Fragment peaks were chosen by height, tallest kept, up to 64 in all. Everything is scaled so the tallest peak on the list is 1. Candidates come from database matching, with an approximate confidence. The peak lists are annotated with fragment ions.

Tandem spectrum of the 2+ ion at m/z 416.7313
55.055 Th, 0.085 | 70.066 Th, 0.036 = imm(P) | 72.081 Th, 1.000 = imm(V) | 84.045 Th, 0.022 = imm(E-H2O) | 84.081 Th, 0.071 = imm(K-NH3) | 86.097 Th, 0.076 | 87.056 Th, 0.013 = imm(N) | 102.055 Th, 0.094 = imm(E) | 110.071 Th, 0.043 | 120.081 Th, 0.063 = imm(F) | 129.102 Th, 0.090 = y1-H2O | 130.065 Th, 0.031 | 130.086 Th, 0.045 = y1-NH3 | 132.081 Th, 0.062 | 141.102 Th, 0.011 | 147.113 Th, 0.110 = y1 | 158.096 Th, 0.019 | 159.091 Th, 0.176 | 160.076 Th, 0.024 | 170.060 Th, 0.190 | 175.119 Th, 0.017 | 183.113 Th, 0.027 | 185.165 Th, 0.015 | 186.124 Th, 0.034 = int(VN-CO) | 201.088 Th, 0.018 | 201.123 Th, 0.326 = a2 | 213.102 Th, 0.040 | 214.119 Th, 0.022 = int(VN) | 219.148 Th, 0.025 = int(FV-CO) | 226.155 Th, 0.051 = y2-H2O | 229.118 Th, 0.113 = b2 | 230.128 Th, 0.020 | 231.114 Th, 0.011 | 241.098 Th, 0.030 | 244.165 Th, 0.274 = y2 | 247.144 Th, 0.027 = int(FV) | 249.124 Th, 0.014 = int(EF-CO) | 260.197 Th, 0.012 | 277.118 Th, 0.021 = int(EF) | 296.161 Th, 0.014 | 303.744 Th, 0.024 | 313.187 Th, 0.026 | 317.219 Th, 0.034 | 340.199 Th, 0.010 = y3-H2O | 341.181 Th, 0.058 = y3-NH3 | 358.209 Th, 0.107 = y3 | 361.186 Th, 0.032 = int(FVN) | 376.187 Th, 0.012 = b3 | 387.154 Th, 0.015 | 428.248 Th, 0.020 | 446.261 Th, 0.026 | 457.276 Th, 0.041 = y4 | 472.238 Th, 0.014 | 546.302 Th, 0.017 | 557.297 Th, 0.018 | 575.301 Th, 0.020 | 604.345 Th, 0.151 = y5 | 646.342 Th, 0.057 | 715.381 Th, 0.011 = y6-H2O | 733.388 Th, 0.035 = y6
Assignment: VEFVNPK (99%)
Theoretical neutral mass: 831.4491 Da
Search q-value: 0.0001

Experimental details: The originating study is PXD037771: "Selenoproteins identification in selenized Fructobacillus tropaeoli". Sample from Fructobacillus tropaeoli. Conditions of this sample: strain: CRL 2034; material: cell-free extract; medium: MRSf; time: 24 h growth; extract: size-exclusion chromatography selenium peak fraction, trypsin digest. The digesting enzyme was trypsin. Spectra were recorded on Q Exactive HF using HCD fragmentation.